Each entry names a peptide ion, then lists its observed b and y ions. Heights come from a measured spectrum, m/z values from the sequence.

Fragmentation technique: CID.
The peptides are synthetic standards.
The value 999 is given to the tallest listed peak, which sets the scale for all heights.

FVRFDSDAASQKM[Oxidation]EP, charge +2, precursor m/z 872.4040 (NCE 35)
392.149;32 = y3
403.245;32 = b3
520.244;43 = y4
648.302;11 = y5
665.341;258 = b5
671.285;11 = y12 2+
676.833;21 = b12 2+
735.334;64 = y6
749.336;32 = y13 2+
750.351;129 = b13 2+
752.373;43 = b6
806.371;193 = y7
814.872;999 = b14 2+
867.400;32 = b7
938.437;86 = b8
992.435;11 = y9
1009.474;247 = b9
1079.467;118 = y10
1096.506;75 = b10
1194.494;11 = y11
1224.564;183 = b11
1341.563;11 = y12
1352.659;172 = b12

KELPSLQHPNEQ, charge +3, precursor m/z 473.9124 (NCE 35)
147.076;80 = y1
258.145;30 = b2
276.119;10 = y2
334.703;20 = b6 2+
371.229;30 = b3
398.732;30 = b7 2+
433.212;20 = y7 2+
467.261;50 = b8 2+
487.215;30 = y4
525.254;20 = y9 2+
555.314;60 = b5
572.809;300 = b10 2+
581.796;70 = y10 2+
624.274;20 = y5
637.330;999 = b11 2+
646.318;120 = y11 2+
668.398;20 = b6
752.332;20 = y6

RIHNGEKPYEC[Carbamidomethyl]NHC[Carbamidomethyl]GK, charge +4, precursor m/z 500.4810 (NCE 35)
147.113;61 = y1
204.134;61 = y2
251.116;76 = y4 2+
261.151;121 = b4 2+
270.192;30 = b2
289.662;76 = b5 2+
308.137;45 = y5 2+
311.507;30 = b8 3+
354.183;166 = b6 2+
356.473;45 = y8 3+
364.165;182 = y3
388.152;136 = y6 2+
388.824;227 = y9 3+
407.251;288 = b3
408.876;166 = b10 3+
418.230;242 = b7 2+
431.522;121 = y10 3+
452.674;227 = y7 2+
462.219;136 = b11 3+
466.757;106 = b8 2+
474.536;333 = y11 3+
493.543;484 = y12 3+
501.224;30 = y4
521.294;45 = b4
531.558;151 = y13 3+
534.205;106 = y8 2+
545.920;136 = b13 3+
548.288;91 = b9 2+
578.316;91 = b5
582.732;999 = y9 2+
599.263;136 = b14 3+
612.810;288 = b10 2+
615.267;166 = y5
618.270;166 = b15 3+
646.779;227 = y10 2+
692.825;166 = b11 2+
707.358;227 = b6
711.300;45 = y11 2+
739.811;106 = y12 2+
749.846;91 = b12 2+
775.297;91 = y6
796.833;45 = y13 2+
818.376;61 = b13 2+
835.453;45 = b7
904.340;45 = y7

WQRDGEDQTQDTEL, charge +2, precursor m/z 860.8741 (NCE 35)
315.145;49 = b2
362.192;74 = y3
444.186;25 = b7 2+
471.246;86 = b3
477.219;49 = y4
508.215;173 = b8 2+
586.273;222 = b4
605.278;123 = y5
622.768;49 = b10 2+
643.295;86 = b5
680.282;308 = b11 2+
703.805;111 = y12 2+
706.325;173 = y6
730.805;456 = b12 2+
767.834;62 = y13 2+
772.337;407 = b6
795.327;999 = b13 2+
834.384;444 = y7
887.364;456 = b7
949.411;74 = y8
1015.423;382 = b8
1078.453;25 = y9
1116.470;284 = b9
1135.475;111 = y10
1244.529;395 = b10
1250.502;49 = y11
1359.556;271 = b11
1406.603;234 = y12
1460.604;86 = b12

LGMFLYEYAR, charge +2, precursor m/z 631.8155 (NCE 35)
246.156;30 = y2
302.153;70 = b3
409.219;150 = y3
449.222;190 = b4
481.243;30 = y7 2+
538.262;340 = y4
546.763;260 = y8 2+
562.306;290 = b5
575.273;599 = y9 2+
701.325;999 = y5
725.369;130 = b6
814.409;569 = y6
854.412;70 = b7
961.478;400 = y7
1017.475;40 = b8
1088.512;40 = b9
1092.518;40 = y8
1149.540;60 = y9

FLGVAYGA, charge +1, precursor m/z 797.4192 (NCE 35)
261.160;30 = b2
310.140;40 = y3
318.181;50 = b3
381.177;80 = y4
417.250;110 = b4
480.245;30 = y5
488.287;380 = b5
537.267;100 = y6
650.351;30 = y7
651.350;999 = b6
708.372;290 = b7

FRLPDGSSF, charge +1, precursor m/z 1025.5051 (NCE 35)
304.177;30 = b2
417.261;40 = b3
609.251;110 = y6
629.341;999 = b5
686.362;30 = b6
722.336;60 = y7
773.394;30 = b7
860.426;100 = b8
878.437;290 = y8

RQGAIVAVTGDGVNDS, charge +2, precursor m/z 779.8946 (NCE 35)
285.167;10 = b2
335.120;50 = y3
413.226;60 = b4
448.769;10 = b9 2+
477.280;10 = b10 2+
491.210;40 = y5
526.310;230 = b5
563.304;100 = b12 2+
606.237;40 = y6
612.838;90 = b13 2+
625.378;519 = b6
663.258;240 = y7
669.860;160 = b14 2+
696.415;320 = b7
727.373;300 = b15 2+
764.306;669 = y8
795.484;999 = b8
863.374;220 = y9
896.531;410 = b9
934.411;300 = y10
953.553;110 = b10
1033.480;190 = y11
1068.580;170 = b11
1125.601;50 = b12
1146.564;40 = y12
1224.670;270 = b13
1274.622;10 = y14

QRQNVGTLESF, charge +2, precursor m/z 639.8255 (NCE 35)
253.118;180 = y2
285.167;220 = b2
313.672;20 = b5 2+
342.183;10 = b6 2+
382.161;120 = y3
392.707;30 = b7 2+
413.226;20 = b3
449.249;60 = b8 2+
495.245;100 = y4
513.770;290 = b9 2+
527.268;120 = b4
557.286;999 = b10 2+
596.293;90 = y5
626.337;380 = b5
653.314;140 = y6
683.358;70 = b6
752.383;60 = y7
784.406;170 = b7
866.425;30 = y8
897.490;260 = b8
994.484;130 = y9
1026.533;230 = b9
1113.565;40 = b10

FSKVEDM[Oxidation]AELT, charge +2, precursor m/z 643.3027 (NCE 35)
233.150;90 = y2
362.192;20 = y3
363.203;70 = b3
433.229;30 = y4
462.271;60 = b4
462.710;40 = b8 2+
526.252;10 = y9 2+
527.232;280 = b9 2+
569.768;330 = y10 2+
580.265;30 = y5
583.774;999 = b10 2+
591.314;170 = b5
695.292;80 = y6
706.341;90 = b6
824.334;30 = y7
853.376;70 = b7
923.403;50 = y8
924.413;80 = b8
1051.498;20 = y9
1053.456;490 = b9
1166.540;100 = b10

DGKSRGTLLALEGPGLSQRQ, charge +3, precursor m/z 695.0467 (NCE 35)
303.178;40 = y2
316.180;10 = y5 2+
388.183;10 = b4
393.217;380 = y7 2+
408.222;40 = b8 2+
421.728;210 = y8 2+
431.236;110 = y3
464.764;110 = b9 2+
486.249;130 = y9 2+
500.283;220 = b10 2+
518.268;549 = y4
542.791;160 = y10 2+
556.825;579 = b11 2+
578.309;40 = y11 2+
601.305;20 = b6
621.346;739 = b12 2+
631.352;190 = y5
634.852;30 = y12 2+
649.857;719 = b13 2+
688.374;100 = y6
702.353;10 = b7
726.894;200 = b15 2+
741.917;20 = y14 2+
770.428;30 = y15 2+
783.436;509 = b16 2+
785.426;849 = y7
815.437;40 = b8
826.952;150 = b17 2+
842.448;999 = y8
848.479;220 = y16 2+
890.981;90 = b18 2+
891.995;40 = y17 2+
928.521;100 = b9
969.032;160 = b19 2+
971.490;390 = y9
999.558;130 = b10
1084.575;80 = y10
1112.642;80 = b11
1155.612;50 = y11
1241.685;150 = b12
1298.706;170 = b13

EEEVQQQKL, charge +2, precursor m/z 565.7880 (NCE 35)
259.092;77 = b2
260.197;461 = y2
388.135;446 = b3
436.745;154 = y7 2+
487.203;92 = b4
500.241;369 = b8 2+
501.267;46 = y8 2+
516.314;738 = y4
615.262;169 = b5
644.373;999 = y5
743.321;338 = b6
871.379;261 = b7
872.484;292 = y7

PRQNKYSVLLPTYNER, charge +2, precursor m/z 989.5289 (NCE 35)
304.162;20 = y2
382.220;50 = b3
418.204;30 = y3
487.264;20 = b8 2+
496.263;80 = b4
503.272;10 = y8 2+
543.806;10 = b9 2+
581.268;80 = y4
600.348;10 = b10 2+
624.358;120 = b5
682.315;40 = y5
741.901;30 = y12 2+
779.368;999 = y6
787.421;70 = b6
837.952;40 = b14 2+
862.952;20 = y14 2+
874.453;90 = b7
892.452;350 = y7
902.473;110 = b15 2+
941.003;120 = y15 2+
973.521;150 = b8
1005.536;300 = y8
1086.605;260 = b9
1104.605;150 = y9
1191.637;370 = y10
1199.690;869 = b10
1296.742;20 = b11
1354.700;360 = y11
1397.790;10 = b12
1482.795;120 = y12
1560.853;40 = b13
1596.838;100 = y13
1674.896;40 = b14
1724.897;170 = y14
1803.939;340 = b15

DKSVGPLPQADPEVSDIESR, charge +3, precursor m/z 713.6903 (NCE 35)
244.129;20 = b2
262.151;70 = y2
331.161;10 = b3
391.194;60 = y3
430.230;100 = b4
461.753;30 = b9 2+
467.727;20 = y8 2+
487.251;30 = b5
497.272;40 = b10 2+
504.278;130 = y4
516.254;999 = y9 2+
554.785;220 = b11 2+
573.767;80 = y10 2+
584.304;10 = b6
603.312;30 = b12 2+
609.286;20 = y11 2+
619.305;120 = y5
667.833;150 = b13 2+
673.315;10 = y12 2+
697.388;440 = b7
706.337;410 = y6
721.842;140 = y13 2+
760.883;40 = b15 2+
778.384;20 = y14 2+
794.441;10 = b8
805.405;250 = y7
818.397;80 = b16 2+
826.910;70 = y15 2+
855.421;270 = y16 2+
874.939;60 = b17 2+
904.955;70 = y17 2+
922.499;60 = b9
934.448;60 = y8
939.460;100 = b18 2+
948.471;70 = y18 2+
982.976;20 = b19 2+
993.536;70 = b10
1031.500;480 = y9
1108.563;579 = b11
1146.527;90 = y10
1217.564;70 = y11